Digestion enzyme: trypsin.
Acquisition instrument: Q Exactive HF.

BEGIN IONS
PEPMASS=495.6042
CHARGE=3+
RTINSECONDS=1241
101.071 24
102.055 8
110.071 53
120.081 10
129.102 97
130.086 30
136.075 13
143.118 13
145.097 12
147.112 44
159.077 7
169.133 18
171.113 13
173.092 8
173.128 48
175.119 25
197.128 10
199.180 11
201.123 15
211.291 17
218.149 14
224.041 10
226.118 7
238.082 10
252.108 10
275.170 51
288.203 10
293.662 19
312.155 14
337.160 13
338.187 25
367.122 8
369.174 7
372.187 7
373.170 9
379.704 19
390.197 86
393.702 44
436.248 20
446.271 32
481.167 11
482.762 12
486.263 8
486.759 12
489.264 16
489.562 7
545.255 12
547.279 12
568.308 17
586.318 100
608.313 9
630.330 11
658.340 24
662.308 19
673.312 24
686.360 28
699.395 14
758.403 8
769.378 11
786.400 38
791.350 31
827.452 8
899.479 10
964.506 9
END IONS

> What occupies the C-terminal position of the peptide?
K = lysine.

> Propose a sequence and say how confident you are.
LGVNHHQIPVN[+0.9840]GAK [almost certain]

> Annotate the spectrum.
147.112  y(1)
218.149  y(2)
275.170  y(3)
390.197  y(4)
489.264  y(5)
586.318  y(6)
293.662  y(6)++
699.395  y(7)
827.452  y(8)
482.762  y(9)++
608.313  y(11)++
686.360  y(13)++
171.113  b(2)
658.340  b(6)
786.400  b(7)
393.702  b(7)++
899.479  b(8)
129.102  y(1)-H2O
130.086  y(1)-NH3
201.123  y(2)-NH3
372.187  y(4)-H2O
373.170  y(4)-NH3
769.378  b(7)-NH3
143.118  a(2)
758.403  a(7)
169.133  internal-PV-CO
197.128  internal-PV
252.108  internal-NH
312.155  internal-PVN[+0.9840]
369.174  internal-PVN[+0.9840]G
101.071  immonium Q
110.071  immonium H